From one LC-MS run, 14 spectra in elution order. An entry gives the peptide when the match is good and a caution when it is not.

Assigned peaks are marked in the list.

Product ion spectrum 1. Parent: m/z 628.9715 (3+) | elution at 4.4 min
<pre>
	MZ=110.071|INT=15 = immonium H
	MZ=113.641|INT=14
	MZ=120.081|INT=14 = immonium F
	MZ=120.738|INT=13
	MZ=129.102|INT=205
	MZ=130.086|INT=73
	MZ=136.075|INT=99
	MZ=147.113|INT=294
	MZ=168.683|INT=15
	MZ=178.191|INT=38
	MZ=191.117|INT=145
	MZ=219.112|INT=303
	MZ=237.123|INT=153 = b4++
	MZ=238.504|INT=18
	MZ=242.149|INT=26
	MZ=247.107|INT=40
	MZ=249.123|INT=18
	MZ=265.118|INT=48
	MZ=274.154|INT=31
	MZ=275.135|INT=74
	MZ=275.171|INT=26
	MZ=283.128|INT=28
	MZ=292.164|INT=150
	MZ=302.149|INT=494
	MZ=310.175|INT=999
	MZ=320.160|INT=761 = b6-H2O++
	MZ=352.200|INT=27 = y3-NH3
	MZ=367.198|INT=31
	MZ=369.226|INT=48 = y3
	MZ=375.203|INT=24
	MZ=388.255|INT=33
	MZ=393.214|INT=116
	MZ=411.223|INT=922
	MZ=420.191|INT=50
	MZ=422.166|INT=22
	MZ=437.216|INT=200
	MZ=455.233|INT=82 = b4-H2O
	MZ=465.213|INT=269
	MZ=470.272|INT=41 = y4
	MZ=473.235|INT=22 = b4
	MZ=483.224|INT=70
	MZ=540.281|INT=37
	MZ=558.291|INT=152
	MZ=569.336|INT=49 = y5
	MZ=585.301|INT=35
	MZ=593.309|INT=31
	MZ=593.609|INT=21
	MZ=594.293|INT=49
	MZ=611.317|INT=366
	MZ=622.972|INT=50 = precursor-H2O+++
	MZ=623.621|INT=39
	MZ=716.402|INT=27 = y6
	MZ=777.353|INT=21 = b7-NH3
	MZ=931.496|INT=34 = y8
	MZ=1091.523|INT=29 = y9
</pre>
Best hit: QTDKPSHC(+57.02)SQFVTPPR
Estimated confidence: 0.90
Also possible: none close
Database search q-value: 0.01

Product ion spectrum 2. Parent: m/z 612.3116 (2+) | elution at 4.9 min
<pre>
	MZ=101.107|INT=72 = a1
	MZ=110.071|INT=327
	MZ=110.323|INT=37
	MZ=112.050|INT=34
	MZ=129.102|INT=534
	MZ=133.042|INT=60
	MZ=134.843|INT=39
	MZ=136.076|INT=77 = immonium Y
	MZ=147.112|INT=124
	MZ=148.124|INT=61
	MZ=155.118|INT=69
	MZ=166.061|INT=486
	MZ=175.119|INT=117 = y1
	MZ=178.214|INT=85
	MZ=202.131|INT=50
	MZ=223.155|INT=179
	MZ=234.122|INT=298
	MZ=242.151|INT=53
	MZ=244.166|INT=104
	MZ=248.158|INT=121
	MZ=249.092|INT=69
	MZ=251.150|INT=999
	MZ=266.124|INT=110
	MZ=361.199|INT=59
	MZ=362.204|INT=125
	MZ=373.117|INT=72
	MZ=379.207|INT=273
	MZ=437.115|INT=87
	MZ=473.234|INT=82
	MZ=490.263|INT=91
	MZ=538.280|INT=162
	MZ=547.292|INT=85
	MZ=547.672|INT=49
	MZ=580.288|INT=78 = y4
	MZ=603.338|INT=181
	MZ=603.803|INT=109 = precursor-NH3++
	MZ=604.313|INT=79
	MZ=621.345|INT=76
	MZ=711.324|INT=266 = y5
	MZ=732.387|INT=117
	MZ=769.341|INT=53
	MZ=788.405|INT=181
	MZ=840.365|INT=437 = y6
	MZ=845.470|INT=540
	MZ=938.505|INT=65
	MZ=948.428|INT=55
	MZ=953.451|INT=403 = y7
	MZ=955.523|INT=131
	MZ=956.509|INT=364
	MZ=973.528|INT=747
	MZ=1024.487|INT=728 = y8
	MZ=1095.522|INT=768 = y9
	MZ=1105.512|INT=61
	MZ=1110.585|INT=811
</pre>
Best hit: KAALEMQNYR
Estimated confidence: 0.98
Also possible: none close
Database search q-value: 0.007

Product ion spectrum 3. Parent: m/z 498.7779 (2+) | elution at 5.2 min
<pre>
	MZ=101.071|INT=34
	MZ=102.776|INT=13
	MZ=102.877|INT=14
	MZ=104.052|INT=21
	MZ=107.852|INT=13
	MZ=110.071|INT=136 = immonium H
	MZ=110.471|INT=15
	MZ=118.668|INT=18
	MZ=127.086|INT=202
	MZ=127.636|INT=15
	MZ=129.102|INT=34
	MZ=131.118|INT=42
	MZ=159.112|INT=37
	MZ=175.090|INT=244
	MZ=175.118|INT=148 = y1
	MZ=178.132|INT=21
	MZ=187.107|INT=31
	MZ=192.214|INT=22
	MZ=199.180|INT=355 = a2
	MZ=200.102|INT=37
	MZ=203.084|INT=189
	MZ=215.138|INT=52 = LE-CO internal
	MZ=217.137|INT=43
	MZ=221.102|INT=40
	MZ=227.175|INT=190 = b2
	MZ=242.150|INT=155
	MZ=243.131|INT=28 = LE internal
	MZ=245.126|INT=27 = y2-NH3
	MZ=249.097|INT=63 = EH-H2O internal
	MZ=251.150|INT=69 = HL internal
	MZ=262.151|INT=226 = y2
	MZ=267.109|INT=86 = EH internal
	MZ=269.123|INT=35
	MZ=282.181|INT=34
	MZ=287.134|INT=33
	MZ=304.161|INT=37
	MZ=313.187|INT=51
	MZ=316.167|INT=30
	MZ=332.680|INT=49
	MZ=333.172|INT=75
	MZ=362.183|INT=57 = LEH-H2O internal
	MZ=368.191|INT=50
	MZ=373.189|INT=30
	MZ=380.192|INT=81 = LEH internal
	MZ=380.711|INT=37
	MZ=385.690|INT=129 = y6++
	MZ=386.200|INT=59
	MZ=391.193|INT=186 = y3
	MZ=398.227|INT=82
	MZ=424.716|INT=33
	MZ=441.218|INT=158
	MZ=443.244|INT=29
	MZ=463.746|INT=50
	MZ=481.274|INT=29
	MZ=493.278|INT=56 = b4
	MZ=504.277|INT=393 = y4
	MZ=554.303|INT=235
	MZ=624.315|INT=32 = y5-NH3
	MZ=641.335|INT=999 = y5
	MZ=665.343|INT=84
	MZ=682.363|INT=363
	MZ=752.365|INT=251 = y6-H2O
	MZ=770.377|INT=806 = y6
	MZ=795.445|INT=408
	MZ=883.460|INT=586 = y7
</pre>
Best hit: ILEHLESR
Estimated confidence: 0.99
Also possible: none close
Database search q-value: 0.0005

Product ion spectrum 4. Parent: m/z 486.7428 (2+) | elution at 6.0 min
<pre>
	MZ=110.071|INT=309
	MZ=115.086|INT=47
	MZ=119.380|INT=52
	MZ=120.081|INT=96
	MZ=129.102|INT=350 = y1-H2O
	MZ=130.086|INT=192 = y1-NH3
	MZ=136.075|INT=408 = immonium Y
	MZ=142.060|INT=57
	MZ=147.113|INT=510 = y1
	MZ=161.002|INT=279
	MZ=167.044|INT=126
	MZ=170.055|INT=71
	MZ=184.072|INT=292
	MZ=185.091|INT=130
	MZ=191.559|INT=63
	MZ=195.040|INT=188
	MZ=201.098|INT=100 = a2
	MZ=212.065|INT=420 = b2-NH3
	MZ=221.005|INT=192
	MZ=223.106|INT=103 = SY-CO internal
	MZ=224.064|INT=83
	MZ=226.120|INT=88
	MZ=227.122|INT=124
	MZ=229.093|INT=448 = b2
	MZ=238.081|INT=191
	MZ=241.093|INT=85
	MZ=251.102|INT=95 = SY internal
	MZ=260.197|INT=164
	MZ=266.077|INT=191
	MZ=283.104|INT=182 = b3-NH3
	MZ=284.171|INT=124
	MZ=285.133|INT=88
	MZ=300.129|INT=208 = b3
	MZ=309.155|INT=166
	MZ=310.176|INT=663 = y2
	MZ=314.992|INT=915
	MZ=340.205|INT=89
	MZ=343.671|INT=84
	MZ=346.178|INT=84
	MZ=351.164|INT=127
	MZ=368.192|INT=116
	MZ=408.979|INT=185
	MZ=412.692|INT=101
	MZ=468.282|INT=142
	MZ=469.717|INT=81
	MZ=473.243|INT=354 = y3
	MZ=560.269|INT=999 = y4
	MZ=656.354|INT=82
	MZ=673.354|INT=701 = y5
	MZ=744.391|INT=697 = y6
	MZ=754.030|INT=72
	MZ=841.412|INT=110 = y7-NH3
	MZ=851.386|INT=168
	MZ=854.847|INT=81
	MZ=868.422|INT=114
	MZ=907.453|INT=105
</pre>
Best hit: NNALSYYK
Estimated confidence: 0.99
Also possible: none close
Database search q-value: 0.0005

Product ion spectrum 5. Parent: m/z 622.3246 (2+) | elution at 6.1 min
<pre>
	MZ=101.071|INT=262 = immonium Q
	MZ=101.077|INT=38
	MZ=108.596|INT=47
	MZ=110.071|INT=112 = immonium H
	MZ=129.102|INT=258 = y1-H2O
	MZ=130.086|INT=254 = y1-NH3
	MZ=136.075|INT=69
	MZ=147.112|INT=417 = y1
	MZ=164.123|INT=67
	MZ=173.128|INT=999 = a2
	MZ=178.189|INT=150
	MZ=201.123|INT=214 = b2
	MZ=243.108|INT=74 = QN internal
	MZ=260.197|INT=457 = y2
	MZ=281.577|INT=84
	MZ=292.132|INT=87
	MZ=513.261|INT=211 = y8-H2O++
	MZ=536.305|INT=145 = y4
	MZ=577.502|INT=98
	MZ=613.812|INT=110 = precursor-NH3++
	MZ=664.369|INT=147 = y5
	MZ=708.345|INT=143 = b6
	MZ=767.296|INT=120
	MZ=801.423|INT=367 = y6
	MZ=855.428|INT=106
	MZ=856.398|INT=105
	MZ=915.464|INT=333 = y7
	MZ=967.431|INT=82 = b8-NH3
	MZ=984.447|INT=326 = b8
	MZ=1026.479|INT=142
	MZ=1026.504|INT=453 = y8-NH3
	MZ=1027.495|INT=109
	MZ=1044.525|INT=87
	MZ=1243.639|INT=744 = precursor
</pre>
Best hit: SLQNHQFELK
Estimated confidence: 0.99
Also possible: none close
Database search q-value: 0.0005

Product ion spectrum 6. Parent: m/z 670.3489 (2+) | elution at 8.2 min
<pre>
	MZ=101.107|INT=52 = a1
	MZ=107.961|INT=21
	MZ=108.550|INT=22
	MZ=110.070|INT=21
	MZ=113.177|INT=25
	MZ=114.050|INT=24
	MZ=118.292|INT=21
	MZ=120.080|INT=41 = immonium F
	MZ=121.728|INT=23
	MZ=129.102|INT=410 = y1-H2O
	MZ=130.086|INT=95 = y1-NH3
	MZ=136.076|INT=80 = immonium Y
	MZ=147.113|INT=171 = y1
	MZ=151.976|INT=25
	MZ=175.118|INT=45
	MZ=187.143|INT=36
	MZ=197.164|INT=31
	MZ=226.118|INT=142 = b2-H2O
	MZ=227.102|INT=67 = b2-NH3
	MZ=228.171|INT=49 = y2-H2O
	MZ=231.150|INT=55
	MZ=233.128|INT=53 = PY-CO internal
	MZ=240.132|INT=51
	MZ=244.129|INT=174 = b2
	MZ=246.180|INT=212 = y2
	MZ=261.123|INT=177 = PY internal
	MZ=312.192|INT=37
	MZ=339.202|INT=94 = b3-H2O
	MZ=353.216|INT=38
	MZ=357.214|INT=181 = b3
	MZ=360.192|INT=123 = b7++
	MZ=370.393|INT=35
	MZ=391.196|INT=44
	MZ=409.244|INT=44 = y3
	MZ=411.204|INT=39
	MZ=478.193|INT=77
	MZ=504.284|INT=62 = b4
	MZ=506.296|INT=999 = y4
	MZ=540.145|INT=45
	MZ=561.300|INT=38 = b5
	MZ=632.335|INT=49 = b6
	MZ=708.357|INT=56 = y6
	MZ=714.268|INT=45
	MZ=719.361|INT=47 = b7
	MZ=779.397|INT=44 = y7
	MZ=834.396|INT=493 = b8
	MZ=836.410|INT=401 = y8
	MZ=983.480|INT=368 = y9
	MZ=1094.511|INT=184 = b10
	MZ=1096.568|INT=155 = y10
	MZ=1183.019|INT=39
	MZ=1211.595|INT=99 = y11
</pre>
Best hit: KDIFGASDPYVK
Estimated confidence: 0.99
Also possible: none close
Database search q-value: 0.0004

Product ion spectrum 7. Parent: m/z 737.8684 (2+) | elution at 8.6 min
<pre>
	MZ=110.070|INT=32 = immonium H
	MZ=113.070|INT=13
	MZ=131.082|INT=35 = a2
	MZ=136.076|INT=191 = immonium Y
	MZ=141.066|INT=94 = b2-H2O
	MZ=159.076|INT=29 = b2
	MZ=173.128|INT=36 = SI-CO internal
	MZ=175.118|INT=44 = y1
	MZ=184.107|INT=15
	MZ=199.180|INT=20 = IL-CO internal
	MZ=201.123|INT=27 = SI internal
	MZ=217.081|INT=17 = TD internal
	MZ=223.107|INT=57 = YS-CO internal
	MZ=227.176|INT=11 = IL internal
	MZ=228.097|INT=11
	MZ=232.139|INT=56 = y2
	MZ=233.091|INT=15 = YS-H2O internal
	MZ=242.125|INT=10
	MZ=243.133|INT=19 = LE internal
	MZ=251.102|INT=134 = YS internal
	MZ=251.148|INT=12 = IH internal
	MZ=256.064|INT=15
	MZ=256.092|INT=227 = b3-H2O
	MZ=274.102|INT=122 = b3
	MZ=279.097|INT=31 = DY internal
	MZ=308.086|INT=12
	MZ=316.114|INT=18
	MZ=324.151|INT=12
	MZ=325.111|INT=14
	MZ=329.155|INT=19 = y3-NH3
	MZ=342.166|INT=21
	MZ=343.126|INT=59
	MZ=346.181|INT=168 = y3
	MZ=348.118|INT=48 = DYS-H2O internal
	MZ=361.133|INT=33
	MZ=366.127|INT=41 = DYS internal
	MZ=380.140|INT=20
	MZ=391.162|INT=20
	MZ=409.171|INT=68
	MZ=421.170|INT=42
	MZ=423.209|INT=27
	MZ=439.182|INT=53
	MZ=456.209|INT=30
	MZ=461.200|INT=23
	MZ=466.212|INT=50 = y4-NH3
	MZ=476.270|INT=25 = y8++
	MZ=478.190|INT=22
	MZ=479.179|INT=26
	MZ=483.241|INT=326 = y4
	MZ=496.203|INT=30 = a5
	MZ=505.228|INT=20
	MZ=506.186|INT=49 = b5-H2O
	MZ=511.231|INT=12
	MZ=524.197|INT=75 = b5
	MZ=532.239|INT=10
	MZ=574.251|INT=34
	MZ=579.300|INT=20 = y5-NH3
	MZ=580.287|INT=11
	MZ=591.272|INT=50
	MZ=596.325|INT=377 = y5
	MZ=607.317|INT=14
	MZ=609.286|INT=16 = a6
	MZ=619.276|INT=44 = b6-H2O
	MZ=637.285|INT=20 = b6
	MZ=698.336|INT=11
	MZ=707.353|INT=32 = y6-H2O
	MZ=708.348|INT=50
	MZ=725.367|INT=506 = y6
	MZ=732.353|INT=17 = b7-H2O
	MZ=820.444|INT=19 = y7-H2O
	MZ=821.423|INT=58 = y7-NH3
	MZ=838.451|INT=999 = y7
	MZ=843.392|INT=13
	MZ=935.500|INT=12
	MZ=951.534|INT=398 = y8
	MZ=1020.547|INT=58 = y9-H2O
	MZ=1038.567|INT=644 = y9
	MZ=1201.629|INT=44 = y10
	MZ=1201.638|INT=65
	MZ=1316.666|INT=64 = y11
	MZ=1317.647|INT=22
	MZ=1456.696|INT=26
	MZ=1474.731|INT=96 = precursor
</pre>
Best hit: GTDYSILEIHNGR
Estimated confidence: 0.99
Also possible: none close
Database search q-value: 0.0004

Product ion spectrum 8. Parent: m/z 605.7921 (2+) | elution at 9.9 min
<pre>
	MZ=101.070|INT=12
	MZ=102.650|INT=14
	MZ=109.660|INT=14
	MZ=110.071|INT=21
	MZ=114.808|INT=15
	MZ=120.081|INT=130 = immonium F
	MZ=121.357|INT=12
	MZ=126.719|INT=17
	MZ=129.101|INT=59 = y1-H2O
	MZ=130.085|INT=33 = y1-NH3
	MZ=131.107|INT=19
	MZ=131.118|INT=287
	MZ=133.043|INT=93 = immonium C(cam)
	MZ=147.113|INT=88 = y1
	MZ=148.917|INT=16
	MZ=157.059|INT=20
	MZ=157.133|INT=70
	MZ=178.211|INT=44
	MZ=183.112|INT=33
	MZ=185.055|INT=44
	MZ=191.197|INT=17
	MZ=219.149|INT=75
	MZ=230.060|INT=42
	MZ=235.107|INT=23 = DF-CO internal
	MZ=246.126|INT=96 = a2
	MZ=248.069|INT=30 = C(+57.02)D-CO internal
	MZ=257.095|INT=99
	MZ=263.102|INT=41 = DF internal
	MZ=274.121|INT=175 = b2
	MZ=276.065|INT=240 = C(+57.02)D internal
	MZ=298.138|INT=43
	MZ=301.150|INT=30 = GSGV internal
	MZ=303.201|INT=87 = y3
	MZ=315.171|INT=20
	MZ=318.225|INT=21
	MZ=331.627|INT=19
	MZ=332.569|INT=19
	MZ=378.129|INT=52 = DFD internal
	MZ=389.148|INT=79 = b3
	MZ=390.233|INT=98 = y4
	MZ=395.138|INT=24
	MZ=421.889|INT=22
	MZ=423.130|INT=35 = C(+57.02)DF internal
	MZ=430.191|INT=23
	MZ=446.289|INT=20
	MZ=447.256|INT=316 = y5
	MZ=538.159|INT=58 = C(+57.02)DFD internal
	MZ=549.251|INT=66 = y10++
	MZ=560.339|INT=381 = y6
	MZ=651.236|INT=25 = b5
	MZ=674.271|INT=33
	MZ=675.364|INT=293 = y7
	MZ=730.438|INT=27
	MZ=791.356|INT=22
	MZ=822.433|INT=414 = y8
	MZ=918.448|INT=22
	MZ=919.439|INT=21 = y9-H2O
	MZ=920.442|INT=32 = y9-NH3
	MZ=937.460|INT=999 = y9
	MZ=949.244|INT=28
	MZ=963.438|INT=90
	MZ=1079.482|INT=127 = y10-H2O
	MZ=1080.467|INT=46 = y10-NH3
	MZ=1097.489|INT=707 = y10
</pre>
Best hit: IC(+57.02)DFDLGSGVK
Estimated confidence: 0.99
Also possible: none close
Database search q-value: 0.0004

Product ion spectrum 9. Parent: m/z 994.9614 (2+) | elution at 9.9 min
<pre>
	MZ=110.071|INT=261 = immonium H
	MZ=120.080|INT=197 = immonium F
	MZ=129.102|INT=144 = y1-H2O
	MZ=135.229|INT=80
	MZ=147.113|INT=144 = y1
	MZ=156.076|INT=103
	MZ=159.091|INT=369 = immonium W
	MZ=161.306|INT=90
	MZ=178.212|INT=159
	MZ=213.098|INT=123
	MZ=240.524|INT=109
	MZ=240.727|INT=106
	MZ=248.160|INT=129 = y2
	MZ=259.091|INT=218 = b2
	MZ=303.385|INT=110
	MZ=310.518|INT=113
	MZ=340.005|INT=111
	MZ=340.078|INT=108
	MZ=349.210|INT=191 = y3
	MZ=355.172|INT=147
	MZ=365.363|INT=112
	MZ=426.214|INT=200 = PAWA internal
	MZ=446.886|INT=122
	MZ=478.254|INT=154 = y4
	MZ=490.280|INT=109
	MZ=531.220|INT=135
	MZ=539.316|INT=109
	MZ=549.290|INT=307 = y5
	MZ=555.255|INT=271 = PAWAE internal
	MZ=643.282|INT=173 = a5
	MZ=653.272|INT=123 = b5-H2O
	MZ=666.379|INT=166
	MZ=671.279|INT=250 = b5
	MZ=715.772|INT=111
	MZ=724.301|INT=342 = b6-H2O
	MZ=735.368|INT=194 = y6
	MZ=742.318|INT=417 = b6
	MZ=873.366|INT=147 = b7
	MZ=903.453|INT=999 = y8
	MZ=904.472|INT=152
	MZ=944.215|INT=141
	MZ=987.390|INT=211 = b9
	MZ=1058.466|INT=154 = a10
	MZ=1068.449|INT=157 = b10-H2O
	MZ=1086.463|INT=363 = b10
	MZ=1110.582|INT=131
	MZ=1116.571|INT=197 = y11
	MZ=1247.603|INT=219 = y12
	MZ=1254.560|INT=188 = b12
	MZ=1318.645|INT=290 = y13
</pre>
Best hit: EEFQHAMGGVPAWAETTK
Estimated confidence: 0.99
Also possible: none close
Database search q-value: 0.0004

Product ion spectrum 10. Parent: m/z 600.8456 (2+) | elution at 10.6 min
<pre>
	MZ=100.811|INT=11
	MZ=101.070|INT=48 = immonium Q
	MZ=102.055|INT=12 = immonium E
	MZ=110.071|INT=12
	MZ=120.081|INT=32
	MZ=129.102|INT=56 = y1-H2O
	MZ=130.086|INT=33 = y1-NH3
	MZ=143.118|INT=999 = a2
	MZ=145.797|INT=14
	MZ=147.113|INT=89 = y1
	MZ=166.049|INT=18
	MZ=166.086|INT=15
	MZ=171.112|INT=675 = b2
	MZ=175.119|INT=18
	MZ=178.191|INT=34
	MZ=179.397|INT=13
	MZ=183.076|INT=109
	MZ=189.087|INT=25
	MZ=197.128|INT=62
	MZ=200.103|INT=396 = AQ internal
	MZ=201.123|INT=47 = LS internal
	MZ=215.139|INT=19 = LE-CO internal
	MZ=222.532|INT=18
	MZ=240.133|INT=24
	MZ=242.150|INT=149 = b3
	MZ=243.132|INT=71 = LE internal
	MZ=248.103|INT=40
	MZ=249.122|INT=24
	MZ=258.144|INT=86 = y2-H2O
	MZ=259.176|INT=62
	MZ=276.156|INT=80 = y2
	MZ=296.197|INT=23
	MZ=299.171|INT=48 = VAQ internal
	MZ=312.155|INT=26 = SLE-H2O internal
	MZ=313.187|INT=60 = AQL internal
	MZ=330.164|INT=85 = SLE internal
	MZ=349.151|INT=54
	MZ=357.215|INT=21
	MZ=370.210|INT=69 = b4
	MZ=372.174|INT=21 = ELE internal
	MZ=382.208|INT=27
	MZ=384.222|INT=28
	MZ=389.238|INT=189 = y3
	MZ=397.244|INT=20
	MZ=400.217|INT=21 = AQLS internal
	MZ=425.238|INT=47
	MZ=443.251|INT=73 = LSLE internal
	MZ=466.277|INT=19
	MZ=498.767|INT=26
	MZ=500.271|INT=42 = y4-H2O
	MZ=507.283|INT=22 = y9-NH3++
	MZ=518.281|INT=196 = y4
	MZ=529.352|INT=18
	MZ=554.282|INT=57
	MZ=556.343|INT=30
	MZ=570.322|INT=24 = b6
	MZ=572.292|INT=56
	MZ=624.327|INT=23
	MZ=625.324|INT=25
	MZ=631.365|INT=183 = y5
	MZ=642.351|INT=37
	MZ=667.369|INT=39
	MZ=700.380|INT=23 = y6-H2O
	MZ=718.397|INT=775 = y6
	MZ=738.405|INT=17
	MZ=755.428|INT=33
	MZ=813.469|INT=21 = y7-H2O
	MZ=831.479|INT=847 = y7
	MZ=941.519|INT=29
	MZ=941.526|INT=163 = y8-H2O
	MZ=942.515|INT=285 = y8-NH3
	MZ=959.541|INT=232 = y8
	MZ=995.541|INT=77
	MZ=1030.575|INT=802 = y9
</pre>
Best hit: AVAQLSLELEK
Estimated confidence: 0.99
Also possible: none close
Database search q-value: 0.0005

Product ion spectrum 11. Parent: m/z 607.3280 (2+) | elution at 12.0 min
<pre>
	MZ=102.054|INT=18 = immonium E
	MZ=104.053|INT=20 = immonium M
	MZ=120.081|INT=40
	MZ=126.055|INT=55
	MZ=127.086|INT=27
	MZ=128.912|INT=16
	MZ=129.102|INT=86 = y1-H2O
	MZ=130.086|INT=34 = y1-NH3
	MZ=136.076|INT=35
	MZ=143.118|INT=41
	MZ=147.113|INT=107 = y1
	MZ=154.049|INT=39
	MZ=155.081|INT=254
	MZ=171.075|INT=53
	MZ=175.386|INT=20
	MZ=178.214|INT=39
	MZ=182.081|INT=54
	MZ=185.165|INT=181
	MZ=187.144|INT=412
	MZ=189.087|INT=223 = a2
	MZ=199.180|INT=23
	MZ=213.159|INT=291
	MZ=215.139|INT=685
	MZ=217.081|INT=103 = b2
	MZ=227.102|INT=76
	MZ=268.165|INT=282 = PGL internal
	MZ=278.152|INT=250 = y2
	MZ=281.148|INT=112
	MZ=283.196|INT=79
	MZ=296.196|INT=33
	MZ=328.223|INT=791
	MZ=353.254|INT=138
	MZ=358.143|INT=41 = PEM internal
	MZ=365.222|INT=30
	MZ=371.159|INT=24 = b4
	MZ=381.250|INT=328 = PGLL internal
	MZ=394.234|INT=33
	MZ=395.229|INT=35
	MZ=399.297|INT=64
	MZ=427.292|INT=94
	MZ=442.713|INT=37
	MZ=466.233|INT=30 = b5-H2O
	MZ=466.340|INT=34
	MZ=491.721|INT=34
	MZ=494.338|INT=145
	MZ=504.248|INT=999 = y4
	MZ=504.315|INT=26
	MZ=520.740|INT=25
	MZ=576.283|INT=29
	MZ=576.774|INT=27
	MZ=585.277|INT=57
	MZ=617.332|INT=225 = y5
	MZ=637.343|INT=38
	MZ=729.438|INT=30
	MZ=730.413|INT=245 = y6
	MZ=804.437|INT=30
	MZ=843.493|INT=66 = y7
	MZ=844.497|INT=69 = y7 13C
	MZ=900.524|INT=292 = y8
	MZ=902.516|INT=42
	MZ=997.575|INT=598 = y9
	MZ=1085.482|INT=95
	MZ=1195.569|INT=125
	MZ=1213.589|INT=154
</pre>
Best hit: SEPGLLIPEMK
Estimated confidence: 0.99
Also possible: none close
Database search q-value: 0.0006

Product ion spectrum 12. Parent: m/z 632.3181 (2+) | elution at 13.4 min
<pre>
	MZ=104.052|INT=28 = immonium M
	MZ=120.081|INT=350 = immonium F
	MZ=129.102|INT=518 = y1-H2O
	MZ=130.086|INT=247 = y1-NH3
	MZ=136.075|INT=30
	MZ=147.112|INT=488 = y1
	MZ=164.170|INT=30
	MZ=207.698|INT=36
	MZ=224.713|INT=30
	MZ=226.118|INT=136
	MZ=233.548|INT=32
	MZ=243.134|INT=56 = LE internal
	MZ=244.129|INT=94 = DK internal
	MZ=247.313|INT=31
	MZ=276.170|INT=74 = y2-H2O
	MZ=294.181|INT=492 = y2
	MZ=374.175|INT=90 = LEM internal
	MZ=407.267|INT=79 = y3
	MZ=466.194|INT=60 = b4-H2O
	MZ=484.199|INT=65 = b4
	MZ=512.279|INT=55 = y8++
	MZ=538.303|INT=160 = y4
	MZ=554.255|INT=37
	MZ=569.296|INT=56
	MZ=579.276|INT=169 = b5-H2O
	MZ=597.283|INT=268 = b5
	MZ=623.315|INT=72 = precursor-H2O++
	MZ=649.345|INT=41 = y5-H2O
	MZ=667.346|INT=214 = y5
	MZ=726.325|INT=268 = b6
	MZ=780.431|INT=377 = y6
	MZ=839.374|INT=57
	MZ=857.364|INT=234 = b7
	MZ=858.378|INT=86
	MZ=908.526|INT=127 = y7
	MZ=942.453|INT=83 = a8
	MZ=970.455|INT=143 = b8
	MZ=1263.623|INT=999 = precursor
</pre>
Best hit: (-17.03)-QEDKLEMLFK
Estimated confidence: 0.99
Also possible: none close
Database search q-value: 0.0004

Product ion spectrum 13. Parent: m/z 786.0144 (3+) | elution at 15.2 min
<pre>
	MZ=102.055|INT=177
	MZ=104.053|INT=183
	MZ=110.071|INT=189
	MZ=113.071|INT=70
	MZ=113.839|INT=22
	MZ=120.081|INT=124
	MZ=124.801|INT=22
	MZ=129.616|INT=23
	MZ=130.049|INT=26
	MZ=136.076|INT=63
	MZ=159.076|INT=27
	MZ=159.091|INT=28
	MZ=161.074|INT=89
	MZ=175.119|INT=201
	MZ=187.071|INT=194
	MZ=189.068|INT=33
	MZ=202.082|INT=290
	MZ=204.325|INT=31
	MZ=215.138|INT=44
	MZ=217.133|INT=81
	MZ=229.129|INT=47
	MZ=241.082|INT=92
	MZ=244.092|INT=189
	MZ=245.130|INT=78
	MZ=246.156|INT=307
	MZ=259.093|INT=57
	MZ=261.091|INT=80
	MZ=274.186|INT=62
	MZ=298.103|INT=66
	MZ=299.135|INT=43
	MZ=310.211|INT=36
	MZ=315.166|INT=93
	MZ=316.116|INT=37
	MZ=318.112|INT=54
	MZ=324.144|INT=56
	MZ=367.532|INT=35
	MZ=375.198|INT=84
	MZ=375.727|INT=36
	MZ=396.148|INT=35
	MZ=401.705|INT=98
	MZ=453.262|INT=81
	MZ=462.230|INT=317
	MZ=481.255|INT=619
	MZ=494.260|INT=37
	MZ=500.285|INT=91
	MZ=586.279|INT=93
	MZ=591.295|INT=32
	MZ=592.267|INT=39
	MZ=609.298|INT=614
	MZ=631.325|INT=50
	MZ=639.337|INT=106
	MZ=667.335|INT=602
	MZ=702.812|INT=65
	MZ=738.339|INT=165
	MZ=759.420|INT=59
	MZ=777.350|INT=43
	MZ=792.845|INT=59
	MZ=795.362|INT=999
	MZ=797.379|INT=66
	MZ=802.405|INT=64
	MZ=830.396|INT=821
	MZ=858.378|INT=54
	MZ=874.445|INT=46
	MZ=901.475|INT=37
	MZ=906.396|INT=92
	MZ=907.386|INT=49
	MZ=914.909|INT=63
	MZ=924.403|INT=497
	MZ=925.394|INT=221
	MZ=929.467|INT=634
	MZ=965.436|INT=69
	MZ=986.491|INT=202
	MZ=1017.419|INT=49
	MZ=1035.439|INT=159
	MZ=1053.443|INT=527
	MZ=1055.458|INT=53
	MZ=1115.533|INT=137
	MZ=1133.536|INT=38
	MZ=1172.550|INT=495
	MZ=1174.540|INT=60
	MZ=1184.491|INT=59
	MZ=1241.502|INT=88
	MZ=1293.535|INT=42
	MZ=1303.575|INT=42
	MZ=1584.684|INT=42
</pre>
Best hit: unassigned

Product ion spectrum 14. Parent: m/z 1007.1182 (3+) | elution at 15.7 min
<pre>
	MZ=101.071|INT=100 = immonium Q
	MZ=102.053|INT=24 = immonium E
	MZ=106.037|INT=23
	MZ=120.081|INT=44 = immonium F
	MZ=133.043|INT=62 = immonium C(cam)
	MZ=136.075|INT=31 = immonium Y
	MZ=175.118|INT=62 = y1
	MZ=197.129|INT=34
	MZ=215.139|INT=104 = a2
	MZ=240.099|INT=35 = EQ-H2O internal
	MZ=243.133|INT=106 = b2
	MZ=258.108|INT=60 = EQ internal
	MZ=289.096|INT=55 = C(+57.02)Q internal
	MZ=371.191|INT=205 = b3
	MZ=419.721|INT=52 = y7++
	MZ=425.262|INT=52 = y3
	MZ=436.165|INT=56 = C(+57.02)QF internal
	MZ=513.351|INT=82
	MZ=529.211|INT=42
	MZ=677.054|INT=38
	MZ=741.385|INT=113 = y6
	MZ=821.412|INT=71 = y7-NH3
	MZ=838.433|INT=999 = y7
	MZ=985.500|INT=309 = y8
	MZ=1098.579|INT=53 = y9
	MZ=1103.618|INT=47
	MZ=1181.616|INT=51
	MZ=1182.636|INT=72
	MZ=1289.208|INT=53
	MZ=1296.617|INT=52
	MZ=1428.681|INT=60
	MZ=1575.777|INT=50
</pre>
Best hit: IEQLC(+57.02)SGAAYC(+57.02)QFM(+15.99)DMLFPGC(+57.02)VHLR
Estimated confidence: 0.55
Also possible: IEQLC(+57.02)SGAAYC(+57.02)QFMDM(+15.99)LFPGC(+57.02)VHLR (0.35)
Same sequence; the site is what is uncertain.

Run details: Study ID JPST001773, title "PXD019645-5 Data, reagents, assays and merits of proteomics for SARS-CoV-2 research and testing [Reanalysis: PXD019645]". Enzymatic digestion was performed using trypsin. Data were collected on Orbitrap Fusion Lumos.